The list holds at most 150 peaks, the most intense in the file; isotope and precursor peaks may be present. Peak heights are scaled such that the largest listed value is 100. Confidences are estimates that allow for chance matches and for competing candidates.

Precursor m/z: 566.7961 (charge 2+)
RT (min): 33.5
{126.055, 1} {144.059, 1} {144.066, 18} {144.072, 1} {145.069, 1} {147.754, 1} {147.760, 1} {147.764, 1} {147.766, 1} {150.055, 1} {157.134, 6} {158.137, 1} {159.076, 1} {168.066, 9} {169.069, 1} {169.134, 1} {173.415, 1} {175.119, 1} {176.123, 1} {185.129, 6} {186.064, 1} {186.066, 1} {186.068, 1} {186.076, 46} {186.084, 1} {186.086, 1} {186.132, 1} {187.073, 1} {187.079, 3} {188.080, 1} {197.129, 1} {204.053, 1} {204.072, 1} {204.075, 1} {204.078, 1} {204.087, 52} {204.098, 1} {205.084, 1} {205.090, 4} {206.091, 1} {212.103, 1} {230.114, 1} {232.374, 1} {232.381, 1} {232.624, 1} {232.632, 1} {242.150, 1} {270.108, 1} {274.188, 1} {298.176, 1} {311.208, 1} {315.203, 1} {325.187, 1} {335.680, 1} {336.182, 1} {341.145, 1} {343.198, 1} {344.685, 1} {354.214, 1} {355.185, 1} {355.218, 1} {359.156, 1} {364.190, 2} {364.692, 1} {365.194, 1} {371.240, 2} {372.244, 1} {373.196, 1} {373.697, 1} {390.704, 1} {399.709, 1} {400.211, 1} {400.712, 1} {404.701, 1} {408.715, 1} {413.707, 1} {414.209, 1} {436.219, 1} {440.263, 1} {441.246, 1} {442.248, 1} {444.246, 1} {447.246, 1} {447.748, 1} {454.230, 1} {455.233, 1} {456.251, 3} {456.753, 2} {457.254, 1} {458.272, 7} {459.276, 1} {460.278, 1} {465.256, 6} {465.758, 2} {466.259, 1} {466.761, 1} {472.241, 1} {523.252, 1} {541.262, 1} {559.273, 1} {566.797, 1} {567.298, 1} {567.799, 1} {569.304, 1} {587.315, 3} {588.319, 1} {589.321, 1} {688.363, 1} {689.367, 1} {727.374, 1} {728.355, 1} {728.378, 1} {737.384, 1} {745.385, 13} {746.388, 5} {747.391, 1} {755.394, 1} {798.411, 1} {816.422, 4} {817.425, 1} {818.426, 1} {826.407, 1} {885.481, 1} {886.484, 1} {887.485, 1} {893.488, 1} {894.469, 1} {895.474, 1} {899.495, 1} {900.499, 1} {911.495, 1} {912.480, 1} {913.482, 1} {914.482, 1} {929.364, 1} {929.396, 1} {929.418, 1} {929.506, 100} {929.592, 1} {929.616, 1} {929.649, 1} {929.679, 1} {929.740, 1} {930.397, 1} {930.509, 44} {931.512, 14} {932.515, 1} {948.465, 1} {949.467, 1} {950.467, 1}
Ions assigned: none
Best candidate: unknown
Observed mass: 1131.578 Da

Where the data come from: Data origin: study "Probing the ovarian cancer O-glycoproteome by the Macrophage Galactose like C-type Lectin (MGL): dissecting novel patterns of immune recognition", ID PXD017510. Species: Homo sapiens. Sample conditions: strain: OVCAR-3; material: total cell lysate; genotype: COSMC knockout (SimpleCell); medium: RPMI 1640 with 10% fetal calf serum; health: ovarian cancer; extract: VVA lectin weak affinity chromatography Tn-glycopeptide enrichment. Digestion of the proteins employed trypsin. Acquired on Orbitrap Fusion with HCD.